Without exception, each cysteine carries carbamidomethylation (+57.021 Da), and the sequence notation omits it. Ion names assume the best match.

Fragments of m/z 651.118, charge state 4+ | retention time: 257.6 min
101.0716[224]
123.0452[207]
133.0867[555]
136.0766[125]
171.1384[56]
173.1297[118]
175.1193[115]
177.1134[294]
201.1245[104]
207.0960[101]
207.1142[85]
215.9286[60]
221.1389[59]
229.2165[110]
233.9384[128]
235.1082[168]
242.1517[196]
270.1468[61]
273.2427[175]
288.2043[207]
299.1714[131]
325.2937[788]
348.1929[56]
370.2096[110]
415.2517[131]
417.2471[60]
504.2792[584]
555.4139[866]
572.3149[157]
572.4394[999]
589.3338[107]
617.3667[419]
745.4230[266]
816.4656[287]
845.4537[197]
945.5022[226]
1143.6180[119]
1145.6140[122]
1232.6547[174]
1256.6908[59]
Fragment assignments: 175.1193 (y1), 288.2043 (y2), 417.2471 (y3), 504.2792 (y4), 617.3667 (y5), 745.4230 (y6), 816.4656 (y7), 945.5022 (y8), 1145.6140 (y10), 1232.6547 (y11), 235.1082 (b2), 348.1929 (b3), 589.3338 (b5), 845.4537 (b7), 1143.6180 (b10), 572.3149 (b5-NH3), 207.1142 (a2), 299.1714 (internal IQG), 370.2096 (internal QLQ), 101.0716 (immonium Q), 136.0766 (immonium Y)
Top candidate: YALQLQQIQGLISSIEAQLSELR
Posterior probability: 0.99
Other possibilities: n/a
Elemental formula: C115H193N31O37; Calculated monoisotopic mass: 2600.4174 Da; Backbone bonds with an ion: 15 of 22; Observed mass: 2600.443 Da; Residues the ladder does not order: Y1-A2, Q4-L5, I8-G10, S14-I15

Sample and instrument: Species sampled: Homo sapiens. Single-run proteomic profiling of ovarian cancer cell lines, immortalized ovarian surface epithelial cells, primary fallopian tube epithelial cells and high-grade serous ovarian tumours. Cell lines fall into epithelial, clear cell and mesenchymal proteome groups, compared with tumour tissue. Experimental condition: material: cell line; clinical group: cervical cancer; strain: ME180. Enzymatic digestion was performed using trypsin. The fragments were produced by HCD.